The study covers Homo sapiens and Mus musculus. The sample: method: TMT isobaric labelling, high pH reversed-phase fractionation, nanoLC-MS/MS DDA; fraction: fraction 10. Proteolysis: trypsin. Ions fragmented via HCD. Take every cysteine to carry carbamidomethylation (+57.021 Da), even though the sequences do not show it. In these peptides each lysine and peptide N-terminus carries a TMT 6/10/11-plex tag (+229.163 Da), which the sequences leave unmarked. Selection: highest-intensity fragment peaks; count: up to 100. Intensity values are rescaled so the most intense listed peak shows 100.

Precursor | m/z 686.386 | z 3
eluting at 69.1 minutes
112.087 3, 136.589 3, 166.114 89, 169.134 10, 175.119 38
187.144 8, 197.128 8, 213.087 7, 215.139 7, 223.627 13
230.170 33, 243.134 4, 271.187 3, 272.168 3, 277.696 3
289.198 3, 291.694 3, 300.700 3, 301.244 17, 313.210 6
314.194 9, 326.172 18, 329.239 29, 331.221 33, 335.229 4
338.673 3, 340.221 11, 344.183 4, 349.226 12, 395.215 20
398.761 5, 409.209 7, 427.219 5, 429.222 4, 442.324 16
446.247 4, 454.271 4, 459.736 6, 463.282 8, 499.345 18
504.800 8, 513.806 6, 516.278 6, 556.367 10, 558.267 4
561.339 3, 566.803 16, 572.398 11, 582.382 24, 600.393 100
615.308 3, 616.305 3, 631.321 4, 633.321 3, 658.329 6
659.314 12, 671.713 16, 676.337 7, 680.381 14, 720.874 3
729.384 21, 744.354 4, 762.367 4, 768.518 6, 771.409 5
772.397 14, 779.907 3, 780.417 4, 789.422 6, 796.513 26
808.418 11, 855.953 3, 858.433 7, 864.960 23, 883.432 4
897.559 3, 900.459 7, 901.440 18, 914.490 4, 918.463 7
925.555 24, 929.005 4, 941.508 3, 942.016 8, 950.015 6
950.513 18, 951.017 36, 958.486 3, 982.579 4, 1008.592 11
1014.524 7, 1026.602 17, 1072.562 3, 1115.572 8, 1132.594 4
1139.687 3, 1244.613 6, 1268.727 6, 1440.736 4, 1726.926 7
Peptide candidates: {"VLGTPVETIELTEDRR": "very strong"}
Modifications: only the fixed ones | Molecular formula: C86[13C]4H154N23[15N]O30 | Monoisotopic mass: 2056.1367 Da | Matched intensity: 79% | Bond coverage: 13 of 15 | Neutral mass: 2056.136 Da | Stretches of unproven order: P5-V6, T12-E13
Peak labels: 600.393 b(4), 166.114 y(2)^2, 175.119 y(1), 230.170 cleaved tag, 331.221 y(2), 329.239 b(1), 796.513 b(6), 925.555 b(7), 582.382 b(4)-18, 864.960 y(15)^2, 729.384 y(12)^2, 395.215 y(6)^2, 499.345 b(3), 901.440 y(7)-17, 326.172 PVE internal, 1026.602 b(8), 301.244 a(1), 566.803 y(9)^2, 442.324 b(2), 680.381 p-18^3, 772.397 y(6)-17, 223.627 y(3)^2, 659.314 y(5)-17, 1008.592 b(8)-18, 572.398 a(4), 808.418 y(14)^2, 169.134 PV-28 internal, 314.194 y(2)-17, 942.016 b(15)^2, 197.128 PV internal, 1115.572 y(9)-17, 187.144 TI-28 internal, 918.463 y(7), 1726.926 b(14), 900.459 y(7)-18, 215.139 TI internal, 1014.524 y(8)-17, 676.337 y(5), 789.422 y(6), 459.736 y(7)^2, 658.329 y(5)-18, 516.278 y(8)^2, 313.210 y(2)-18, 1268.727 b(10), 768.518 a(6), 1244.613 y(10)-17, 427.219 TPVE internal, 771.409 y(6)-18, 558.267 y(4)-17, 243.134 IE internal, 429.222 y(3)-17, 344.183 ETI internal, 631.321 y(10)^2, 1440.736 y(12)-17, 446.247 y(3), 1132.594 y(9), 338.673 y(5)^2, 112.087 R-17 immonium, 1139.687 b(9), 779.907 y(13)^2, 897.559 a(7), 720.874 y(12)-17^2, 855.953 y(15)-18^2